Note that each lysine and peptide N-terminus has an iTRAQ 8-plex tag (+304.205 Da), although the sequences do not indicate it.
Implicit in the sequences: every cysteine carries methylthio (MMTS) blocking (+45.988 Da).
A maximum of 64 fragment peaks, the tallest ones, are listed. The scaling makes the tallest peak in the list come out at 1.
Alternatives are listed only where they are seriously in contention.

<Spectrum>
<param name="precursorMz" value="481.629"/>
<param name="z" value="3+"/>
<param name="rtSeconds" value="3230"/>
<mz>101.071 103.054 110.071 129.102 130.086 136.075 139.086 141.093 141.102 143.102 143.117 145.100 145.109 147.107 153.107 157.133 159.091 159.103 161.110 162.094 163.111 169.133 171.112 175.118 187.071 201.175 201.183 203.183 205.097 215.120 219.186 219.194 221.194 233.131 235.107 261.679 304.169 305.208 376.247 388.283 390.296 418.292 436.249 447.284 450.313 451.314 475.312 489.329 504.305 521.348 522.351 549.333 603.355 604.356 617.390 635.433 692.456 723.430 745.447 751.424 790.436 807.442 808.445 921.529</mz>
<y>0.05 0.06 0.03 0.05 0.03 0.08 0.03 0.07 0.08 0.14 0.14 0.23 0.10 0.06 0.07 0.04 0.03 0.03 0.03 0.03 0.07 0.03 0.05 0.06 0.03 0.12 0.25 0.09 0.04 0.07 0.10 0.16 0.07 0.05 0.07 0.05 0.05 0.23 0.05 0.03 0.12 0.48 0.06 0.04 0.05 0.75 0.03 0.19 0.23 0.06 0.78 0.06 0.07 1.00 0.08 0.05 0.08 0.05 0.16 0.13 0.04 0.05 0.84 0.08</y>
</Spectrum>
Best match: IADFGLAK
Match probability: 0.75
Next best: IADFGIAK (0.05); LADFGLAK (0.05); LADFGIAK (0.05)
Observed mass: 1441.865 Da
Peak assignments for the leading candidate: 143.117 (GL-CO internal); 171.112 (GL internal); 187.071 (AD internal); 205.097 (FG internal); 261.679 (y2++); 305.208 (cleaved tag); 390.296 (a1); 418.292 (b1); 451.314 (y1); 489.329 (b2); 522.351 (y2); 604.356 (b3); 635.433 (y3); 692.456 (y4); 723.430 (a4); 751.424 (b4); 790.436 (b5-H2O); 808.445 (b5); 921.529 (b6)

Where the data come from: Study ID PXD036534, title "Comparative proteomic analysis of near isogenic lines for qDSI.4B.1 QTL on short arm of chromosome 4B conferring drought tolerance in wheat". Biological source: Triticum aestivum. Conditions of this sample: strain: near-isogenic line pair qDSI.4B.1-8; material: flag leaf; time: 7 days after anthesis; fraction: 8. The peptides come from proteins digested with trypsin. The instrument in this experiment was Q Exactive HF.